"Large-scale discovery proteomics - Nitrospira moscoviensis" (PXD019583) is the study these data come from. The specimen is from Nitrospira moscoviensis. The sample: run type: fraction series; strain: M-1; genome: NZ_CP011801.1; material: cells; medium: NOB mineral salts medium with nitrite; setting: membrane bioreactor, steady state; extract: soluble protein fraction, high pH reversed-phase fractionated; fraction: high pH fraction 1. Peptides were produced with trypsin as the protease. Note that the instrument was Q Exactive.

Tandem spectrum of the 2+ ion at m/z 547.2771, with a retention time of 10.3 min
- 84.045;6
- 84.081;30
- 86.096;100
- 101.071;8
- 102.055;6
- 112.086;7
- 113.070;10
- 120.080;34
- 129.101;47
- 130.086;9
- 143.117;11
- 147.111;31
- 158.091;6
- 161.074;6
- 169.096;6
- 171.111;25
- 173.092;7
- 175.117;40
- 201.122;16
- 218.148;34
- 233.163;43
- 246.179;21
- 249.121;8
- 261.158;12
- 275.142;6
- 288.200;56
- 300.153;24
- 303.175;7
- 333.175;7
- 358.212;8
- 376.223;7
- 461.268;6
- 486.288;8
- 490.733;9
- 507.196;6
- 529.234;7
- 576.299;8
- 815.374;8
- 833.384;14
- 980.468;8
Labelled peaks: imm L/I at 86.096 | y1-H2O at 129.101 | a2 at 233.163 | y2 at 218.148 | imm F at 120.080 | y1 at 147.111 | imm K-NH3 at 84.081 | y2-NH3 at 201.122 | y7 at 833.384 | b2 at 261.158 | y8²⁺ at 490.733 | y1-NH3 at 130.086 | y7-H2O at 815.374 | y5 at 576.299 | y8 at 980.468 | imm Q at 101.071 | y3 at 333.175 | y4 at 461.268 | imm E at 102.055 | imm E-H2O at 84.045
Peptide call: IFEQDKDAK [very strong]
Modifications: none | Intensity explained: 61% | Backbone bonds with an ion: 7 of 8 | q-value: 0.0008 | Neutral mass: 1092.540 Da | Residues the ladder does not order: E3-Q4